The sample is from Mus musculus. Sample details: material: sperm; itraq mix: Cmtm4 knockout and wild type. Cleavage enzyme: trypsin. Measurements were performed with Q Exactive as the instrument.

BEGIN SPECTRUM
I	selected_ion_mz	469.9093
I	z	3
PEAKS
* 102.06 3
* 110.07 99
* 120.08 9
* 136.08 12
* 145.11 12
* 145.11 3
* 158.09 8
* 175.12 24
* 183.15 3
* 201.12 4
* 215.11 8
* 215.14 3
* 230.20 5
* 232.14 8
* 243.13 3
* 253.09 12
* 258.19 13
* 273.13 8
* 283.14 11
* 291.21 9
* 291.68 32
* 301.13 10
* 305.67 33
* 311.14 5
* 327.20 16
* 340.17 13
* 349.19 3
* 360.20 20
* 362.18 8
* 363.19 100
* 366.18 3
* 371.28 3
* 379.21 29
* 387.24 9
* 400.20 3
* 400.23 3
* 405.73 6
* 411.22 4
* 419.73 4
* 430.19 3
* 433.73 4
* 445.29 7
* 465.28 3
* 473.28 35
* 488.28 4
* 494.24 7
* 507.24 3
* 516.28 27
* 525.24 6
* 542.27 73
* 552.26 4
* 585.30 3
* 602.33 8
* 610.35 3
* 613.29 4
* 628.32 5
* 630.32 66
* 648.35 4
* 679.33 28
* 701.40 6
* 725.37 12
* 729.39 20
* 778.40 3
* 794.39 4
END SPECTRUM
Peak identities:
- Imm-H, 110.07
- y4, 542.27
- b4, 630.32
- y3, 379.21
- y5, 679.33
- b3, 516.28
- y1, 175.12
- b5, 729.39
- b1, 258.19
- y5++, 340.17
- cleaved tag, 145.11
- Imm-Y, 136.08
- internal YF-CO, 283.14
- internal HY, 301.13
- Imm-F, 120.08
- b2, 387.24
- y2, 232.14
- y1-NH3, 158.09
- y3-NH3, 362.18
- a4, 602.33
- y2-NH3, 215.11
- internal HY-CO, 273.13
- y4-NH3, 525.24
- a5, 701.40
- a1, 230.20
- internal YF, 311.14
- b6++, 433.73
- a3, 488.28
- b4-NH3, 613.29
- y6, 778.40
- internal VHY, 400.20
- Imm-E, 102.06
Candidates:
* [iTRAQ4plex]-LEENVHYFGR, very strong
Explained intensity: 60% | Backbone bonds with an ion: 9 of 9 | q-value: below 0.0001 | Source protein: Complex I assembly factor ACAD9, mitochondrial (Acad9, Q8JZN5) | Protein positions: 505-514 | Protein's organism: Mus musculus